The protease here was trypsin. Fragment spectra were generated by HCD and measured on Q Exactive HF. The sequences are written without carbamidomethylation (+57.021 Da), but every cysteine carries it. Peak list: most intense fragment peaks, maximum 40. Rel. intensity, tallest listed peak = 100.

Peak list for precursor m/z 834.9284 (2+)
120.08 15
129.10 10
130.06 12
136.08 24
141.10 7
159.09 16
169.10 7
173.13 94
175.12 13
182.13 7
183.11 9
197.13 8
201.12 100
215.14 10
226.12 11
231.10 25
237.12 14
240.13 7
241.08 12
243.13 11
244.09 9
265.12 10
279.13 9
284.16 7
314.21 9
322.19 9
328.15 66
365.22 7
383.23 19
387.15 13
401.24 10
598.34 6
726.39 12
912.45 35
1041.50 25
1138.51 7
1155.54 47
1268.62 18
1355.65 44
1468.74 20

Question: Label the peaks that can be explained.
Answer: 175.12: y1 +R, 322.19: y2 +F, 598.34: y4 +YL, 726.39: y5 +Q, 912.45: y7 +GE, 1041.50: y8 +E, 1155.54: y9 +N, 1268.62: y10 +L, 1355.65: y11 +S, 1468.74: y12 +I, 201.12: b2 +TV, 314.21: b3 +I, 401.24: b4 +S, 1138.51: y9-NH3, 183.11: b2-H2O, 383.23: b4-H2O, 173.13: a2, 244.09: int. NE, 120.08: imm(F), 136.08: imm(Y)

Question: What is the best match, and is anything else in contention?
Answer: TVISLNEGEQYLFR (99%)

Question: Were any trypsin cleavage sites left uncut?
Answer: Count: 0.

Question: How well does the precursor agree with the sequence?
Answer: The theoretical m/z is 834.9332, which gives an error of -5.8 ppm.

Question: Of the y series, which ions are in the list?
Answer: y1, y2, y4, y5, y7, y8, y9, y10, y11 and y12.

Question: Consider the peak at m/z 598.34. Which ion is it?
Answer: m/z 598.34: y4, the last 4 residues (YLFR), charge 1+.